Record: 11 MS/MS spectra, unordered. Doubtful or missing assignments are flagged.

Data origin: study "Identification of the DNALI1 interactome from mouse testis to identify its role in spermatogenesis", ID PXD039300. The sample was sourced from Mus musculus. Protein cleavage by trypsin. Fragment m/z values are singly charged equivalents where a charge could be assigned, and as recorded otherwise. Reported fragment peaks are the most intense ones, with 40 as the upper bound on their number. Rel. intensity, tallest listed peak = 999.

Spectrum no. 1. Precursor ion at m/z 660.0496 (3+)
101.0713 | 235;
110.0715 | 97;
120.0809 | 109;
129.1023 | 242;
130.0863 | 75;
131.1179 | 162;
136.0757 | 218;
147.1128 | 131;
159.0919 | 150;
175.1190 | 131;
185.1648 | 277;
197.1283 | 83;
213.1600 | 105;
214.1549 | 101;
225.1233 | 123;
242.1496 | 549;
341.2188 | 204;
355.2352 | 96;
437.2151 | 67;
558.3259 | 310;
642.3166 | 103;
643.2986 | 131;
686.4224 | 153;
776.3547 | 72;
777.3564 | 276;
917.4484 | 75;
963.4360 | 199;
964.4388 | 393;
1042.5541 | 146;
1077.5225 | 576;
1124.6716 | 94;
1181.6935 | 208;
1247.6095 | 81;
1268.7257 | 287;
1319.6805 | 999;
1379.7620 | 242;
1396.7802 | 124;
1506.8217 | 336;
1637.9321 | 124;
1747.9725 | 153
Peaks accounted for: y6 = 558.3259 | y13 = 1268.7257 | y1-18 = 129.1023 | y14-17 = 1379.7620 | a1 = 101.0713 | y12 = 1181.6935 | internal-VQL = 341.2188 | y7 = 686.4224 | y1 = 147.1128 | y14 = 1396.7802 | internal-QLL = 355.2352 | y11 = 1124.6716 | y1-17 = 130.0863
Sequences that fit:
1) QVQLLQSGPELVKPGASVK: 90%
Calculated mass: 1977.1259 Da

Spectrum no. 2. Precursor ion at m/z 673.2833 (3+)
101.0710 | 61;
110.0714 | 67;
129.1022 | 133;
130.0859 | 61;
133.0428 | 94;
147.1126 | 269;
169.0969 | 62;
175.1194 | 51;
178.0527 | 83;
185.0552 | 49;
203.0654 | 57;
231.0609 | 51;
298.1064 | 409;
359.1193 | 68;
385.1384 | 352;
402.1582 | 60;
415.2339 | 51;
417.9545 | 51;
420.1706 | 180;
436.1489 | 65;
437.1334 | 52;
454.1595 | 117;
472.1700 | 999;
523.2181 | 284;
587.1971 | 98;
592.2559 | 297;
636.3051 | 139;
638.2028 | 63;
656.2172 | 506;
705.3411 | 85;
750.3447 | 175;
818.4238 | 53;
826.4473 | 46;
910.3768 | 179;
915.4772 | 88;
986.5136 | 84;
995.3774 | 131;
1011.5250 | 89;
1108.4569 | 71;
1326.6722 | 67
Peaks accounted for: y4 = 523.2181 | y1 = 147.1126 | y7 = 910.3768 | y6 = 750.3447 | y5 = 636.3051 | y1-18 = 129.1022 | b9 = 995.3774 | immonium C(cam) = 133.0428 | b10 = 1108.4569 | b3 = 359.1193 | immonium H = 110.0714 | y1-17 = 130.0859 | immonium Q = 101.0710 | a2 = 203.0654 | b2 = 231.0609
Sequences that fit:
1) DDQNPHSSNIC(+57.02)NISC(+71.04)DK: 70%
2) something else: 30%

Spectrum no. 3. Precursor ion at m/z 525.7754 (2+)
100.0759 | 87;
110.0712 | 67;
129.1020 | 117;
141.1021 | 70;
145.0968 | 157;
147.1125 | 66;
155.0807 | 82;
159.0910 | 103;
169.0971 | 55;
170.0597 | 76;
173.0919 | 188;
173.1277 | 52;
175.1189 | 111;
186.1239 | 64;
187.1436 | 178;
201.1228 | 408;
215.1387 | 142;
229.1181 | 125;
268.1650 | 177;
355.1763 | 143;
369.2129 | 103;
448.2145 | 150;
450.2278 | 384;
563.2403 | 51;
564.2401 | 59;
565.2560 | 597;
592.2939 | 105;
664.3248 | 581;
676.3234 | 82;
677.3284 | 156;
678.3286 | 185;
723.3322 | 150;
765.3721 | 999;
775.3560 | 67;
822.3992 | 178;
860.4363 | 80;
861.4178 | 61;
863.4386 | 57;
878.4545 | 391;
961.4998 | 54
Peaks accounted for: y7 = 765.3721 | y5 = 565.2560 | y6 = 664.3248 | internal-TV = 201.1228 | y8 = 878.4545 | y4 = 450.2278 | b2 = 173.0919 | internal-TL-28 = 187.1436 | b3-18 = 268.1650 | a2 = 145.0968 | internal-TL = 215.1387 | y1 = 175.1189 | b4-18 = 369.2129 | b2-18 = 155.0807 | y9-18 = 961.4998 | internal-TV-28 = 173.1277
Sequences that fit:
1) ATLTVDTSSR: 75%
2) something else: 25%

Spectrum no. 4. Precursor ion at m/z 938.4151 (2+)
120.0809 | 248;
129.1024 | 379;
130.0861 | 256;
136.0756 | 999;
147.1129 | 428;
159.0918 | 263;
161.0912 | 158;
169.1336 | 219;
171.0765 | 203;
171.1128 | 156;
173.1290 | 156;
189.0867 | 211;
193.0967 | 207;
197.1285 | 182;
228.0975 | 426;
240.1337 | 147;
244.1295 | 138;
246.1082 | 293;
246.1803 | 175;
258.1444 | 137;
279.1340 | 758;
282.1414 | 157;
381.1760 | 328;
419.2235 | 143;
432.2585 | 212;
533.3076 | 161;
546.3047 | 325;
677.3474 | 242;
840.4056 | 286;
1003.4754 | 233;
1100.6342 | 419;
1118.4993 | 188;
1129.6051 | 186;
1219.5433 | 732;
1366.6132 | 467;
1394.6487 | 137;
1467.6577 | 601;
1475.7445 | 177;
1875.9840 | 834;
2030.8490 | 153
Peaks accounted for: immonium Y = 136.0756 | y9 = 1219.5433 | y11 = 1467.6577 | y10 = 1366.6132 | y1 = 147.1129 | b3-18 = 228.0975 | y1-18 = 129.1024 | y4 = 546.3047 | b3 = 246.1082 | y6 = 840.4056 | immonium W = 159.0918 | y1-17 = 130.0861 | immonium F = 120.0809 | y5 = 677.3474 | y7 = 1003.4754 | y3 = 432.2585 | y8 = 1118.4993 | y2 = 246.1803
Sequences that fit:
1) ASSYTFTDYYMNWVK: 75%
2) something else: 25%

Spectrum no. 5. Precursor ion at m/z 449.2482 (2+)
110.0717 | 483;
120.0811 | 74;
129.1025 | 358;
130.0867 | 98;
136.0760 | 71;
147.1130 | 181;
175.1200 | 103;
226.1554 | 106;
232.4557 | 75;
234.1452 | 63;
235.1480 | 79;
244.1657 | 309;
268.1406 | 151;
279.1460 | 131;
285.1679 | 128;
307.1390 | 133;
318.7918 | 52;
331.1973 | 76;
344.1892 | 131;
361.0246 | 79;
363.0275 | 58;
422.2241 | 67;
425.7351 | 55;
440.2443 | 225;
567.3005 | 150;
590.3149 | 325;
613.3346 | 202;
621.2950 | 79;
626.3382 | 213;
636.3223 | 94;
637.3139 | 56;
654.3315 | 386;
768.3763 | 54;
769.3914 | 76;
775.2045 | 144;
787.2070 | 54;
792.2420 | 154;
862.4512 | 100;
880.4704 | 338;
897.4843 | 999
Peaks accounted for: b6 = 654.3315 | y1-18 = 129.1025 | y2 = 244.1657 | prec-18^2 = 440.2443 | a6 = 626.3382 | y6 = 613.3346 | y1 = 147.1130 | b2-17 = 268.1406 | b5 = 567.3005 | b2 = 285.1679 | y2-18 = 226.1554 | y1-17 = 130.0867 | b6-18 = 636.3223 | y3 = 331.1973
Sequences that fit:
1) QRPGQSPK: 99%
Calculated mass: 896.4828 Da

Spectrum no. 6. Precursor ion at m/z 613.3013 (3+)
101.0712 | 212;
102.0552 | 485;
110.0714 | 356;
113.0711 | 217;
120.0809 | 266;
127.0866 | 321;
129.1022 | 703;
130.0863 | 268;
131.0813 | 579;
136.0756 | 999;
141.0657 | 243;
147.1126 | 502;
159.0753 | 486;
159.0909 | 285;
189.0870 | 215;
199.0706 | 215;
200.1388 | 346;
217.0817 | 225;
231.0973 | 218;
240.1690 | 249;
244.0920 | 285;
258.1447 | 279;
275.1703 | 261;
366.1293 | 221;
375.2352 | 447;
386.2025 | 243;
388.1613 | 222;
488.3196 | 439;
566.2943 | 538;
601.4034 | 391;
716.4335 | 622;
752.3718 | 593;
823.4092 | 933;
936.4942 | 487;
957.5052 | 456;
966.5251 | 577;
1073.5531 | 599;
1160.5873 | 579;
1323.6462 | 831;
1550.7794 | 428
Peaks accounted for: immonium Y = 136.0756 | y6 = 823.4092 | y10 = 1323.6462 | y1-18 = 129.1022 | y8 = 1073.5531 | y5 = 752.3718 | y9 = 1160.5873 | a2 = 131.0813 | y4 = 566.2943 | y1 = 147.1126 | y7 = 936.4942 | b2 = 159.0753 | immonium E = 102.0552 | y12 = 1550.7794 | immonium H = 110.0714 | immonium W = 159.0909 | internal-EN = 244.0920 | y2-17 = 258.1447 | y1-17 = 130.0863 | y2 = 275.1703 | y3-17 = 386.2025 | b2-18 = 141.0657 | internal-SE = 217.0817 | internal-YSH = 388.1613 | internal-SE-18 = 199.0706 | internal-SE-28 = 189.0870 | immonium Q = 101.0712
Sequences that fit:
1) ASENIYSHLAWYQQK: 75%
2) something else: 25%

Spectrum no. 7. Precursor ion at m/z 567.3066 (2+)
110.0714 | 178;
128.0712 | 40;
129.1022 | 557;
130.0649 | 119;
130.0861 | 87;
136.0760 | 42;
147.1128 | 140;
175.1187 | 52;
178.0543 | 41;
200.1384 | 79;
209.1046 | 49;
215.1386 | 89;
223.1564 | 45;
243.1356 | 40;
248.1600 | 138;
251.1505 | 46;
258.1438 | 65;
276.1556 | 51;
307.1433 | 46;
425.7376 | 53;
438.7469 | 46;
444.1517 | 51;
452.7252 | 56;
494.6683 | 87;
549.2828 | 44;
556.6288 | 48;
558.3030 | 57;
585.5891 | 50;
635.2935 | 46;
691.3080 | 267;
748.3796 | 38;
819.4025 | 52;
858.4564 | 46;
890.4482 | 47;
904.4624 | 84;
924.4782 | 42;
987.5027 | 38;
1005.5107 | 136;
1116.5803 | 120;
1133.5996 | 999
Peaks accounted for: prec = 1133.5996 | y1-18 = 129.1022 | y1 = 147.1128 | y8 = 1005.5107 | y1-17 = 130.0861 | y7 = 904.4624 | y2-18 = 258.1438 | prec-18^2 = 558.3030 | y2 = 276.1556 | b7 = 858.4564 | y5 = 635.2935 | b8 = 987.5027 | y6 = 748.3796
Sequences that fit:
1) KTK(+27.99)LTEEEK: 90%
Calculated mass: 1132.5976 Da | Species: Bos taurus

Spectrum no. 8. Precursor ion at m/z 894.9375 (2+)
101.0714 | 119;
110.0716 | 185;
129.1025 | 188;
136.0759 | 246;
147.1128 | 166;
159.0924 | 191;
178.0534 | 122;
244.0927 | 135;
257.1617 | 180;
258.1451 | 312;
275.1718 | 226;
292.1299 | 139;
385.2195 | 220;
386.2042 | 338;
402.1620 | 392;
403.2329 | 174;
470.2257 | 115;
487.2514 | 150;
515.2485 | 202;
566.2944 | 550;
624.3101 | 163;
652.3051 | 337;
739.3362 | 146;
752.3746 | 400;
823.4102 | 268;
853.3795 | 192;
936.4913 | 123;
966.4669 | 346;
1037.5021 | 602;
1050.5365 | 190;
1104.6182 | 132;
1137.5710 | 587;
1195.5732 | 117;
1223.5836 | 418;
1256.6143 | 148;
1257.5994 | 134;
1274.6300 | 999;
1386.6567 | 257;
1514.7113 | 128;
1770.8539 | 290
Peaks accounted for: y10 = 1274.6300 | b10 = 1037.5021 | y9 = 1137.5710 | y4 = 566.2944 | b11 = 1223.5836 | y5 = 752.3746 | b4 = 402.1620 | b9 = 966.4669 | y3-17 = 386.2042 | b6 = 652.3051 | y2-17 = 258.1451 | y6 = 823.4102 | b12 = 1386.6567 | immonium Y = 136.0759 | y2 = 275.1718 | y3-18 = 385.2195 | b5 = 515.2485 | b8 = 853.3795 | immonium W = 159.0924 | y8 = 1050.5365 | y1-18 = 129.1025 | immonium H = 110.0716 | y2-18 = 257.1617 | y3 = 403.2329 | y1 = 147.1128 | a6 = 624.3101 | a5 = 487.2514 | y10-18 = 1256.6143 | b7 = 739.3362 | internal-YQ = 292.1299 | internal-EN = 244.0927 | y10-17 = 1257.5994 | b13 = 1514.7113 | y7 = 936.4913 | immonium Q = 101.0714
Sequences that fit:
1) ASENIHSNLAWYQQK: 75%
2) something else: 25%

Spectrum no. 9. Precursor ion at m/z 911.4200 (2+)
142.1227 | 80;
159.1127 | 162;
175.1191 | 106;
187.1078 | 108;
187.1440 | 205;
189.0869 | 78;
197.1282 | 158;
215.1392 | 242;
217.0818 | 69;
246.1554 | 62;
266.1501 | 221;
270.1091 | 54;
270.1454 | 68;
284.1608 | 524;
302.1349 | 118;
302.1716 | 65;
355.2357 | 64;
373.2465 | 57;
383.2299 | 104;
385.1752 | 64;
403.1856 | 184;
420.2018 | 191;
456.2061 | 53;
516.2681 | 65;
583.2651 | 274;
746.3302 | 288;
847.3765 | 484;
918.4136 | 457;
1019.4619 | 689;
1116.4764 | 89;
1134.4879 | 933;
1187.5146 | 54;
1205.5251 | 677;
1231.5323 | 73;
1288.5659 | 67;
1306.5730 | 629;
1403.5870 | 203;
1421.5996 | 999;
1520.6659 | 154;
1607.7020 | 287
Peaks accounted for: y12 = 1421.5996 | y9 = 1134.4879 | y8 = 1019.4619 | y10 = 1205.5251 | y11 = 1306.5730 | b3-18 = 284.1608 | y6 = 847.3765 | y7 = 918.4136 | y5 = 746.3302 | y14 = 1607.7020 | y4 = 583.2651 | b2 = 215.1392 | a2 = 187.1440 | y12-18 = 1403.5870 | y3 = 420.2018 | internal-TSVD = 403.1856 | internal-SV-28 = 159.1127 | b2-18 = 197.1282 | y13 = 1520.6659 | internal-SVD = 302.1349 | internal-SV = 187.1078 | y1 = 175.1191 | b4-18 = 383.2299 | y9-18 = 1116.4764 | internal-TS = 189.0869 | internal-DT = 217.0818 | y11-18 = 1288.5659 | b5 = 516.2681 | b3 = 302.1716 | y2 = 246.1554 | y10-18 = 1187.5146
Sequences that fit:
1) ITSVDTADTATYYC(+71.04)AR: 90%
Calculated mass: 1820.8251 Da | Species: Mus musculus

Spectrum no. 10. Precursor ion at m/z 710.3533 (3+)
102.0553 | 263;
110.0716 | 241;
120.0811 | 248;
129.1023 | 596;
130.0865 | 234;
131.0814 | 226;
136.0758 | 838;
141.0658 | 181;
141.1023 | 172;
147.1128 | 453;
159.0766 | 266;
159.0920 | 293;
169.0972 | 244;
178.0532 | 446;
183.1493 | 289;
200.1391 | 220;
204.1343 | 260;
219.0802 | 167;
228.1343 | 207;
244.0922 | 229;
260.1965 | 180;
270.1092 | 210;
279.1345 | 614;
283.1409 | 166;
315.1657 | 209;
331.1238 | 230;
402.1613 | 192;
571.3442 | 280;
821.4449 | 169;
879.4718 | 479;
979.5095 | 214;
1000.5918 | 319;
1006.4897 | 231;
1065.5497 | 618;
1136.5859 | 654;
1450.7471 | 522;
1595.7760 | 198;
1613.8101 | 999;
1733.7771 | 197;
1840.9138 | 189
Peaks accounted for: y13 = 1613.8101 | immonium Y = 136.0758 | y9 = 1136.5859 | y8 = 1065.5497 | y1-18 = 129.1023 | y12 = 1450.7471 | y7 = 879.4718 | y1 = 147.1128 | immonium W = 159.0920 | b2 = 159.0766 | immonium E = 102.0553 | y2 = 204.1343 | y1-17 = 130.0865 | internal-SEN = 331.1238 | internal-EN = 244.0922 | a2 = 131.0814 | internal-NI-28 = 200.1391 | b3-18 = 270.1092 | y3-17 = 315.1657 | internal-NI = 228.1343 | b4 = 402.1613 | b2-18 = 141.0658
Sequences that fit:
1) ASENIYSNLAWYQQKQGK at M+1: 99%
Calculated mass: 2127.0385 Da

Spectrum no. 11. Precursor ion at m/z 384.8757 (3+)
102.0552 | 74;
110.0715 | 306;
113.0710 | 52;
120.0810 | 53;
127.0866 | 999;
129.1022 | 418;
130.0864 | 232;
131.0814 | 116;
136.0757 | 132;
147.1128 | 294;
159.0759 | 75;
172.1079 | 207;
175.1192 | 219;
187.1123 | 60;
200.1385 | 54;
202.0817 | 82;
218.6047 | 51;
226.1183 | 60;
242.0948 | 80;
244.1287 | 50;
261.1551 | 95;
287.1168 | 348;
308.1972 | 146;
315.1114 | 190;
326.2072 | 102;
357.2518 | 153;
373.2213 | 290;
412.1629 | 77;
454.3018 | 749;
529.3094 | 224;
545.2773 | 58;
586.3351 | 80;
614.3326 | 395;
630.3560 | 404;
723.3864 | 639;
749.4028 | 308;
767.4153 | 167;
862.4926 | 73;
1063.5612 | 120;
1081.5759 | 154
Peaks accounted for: y6 = 630.3560 | y7-18 = 749.4028 | immonium H = 110.0715 | y3 = 373.2213 | y5 = 529.3094 | y1-17 = 172.1079 | y7 = 767.4153 | y10 = 1081.5759 | y10-18 = 1063.5612 | a2 = 131.0814 | b2 = 159.0759 | y8-18 = 862.4926 | y3^2 = 187.1123
Sequences that fit:
1) ASNLHTGVPSR(+14.02): 70%
2) something else: 30%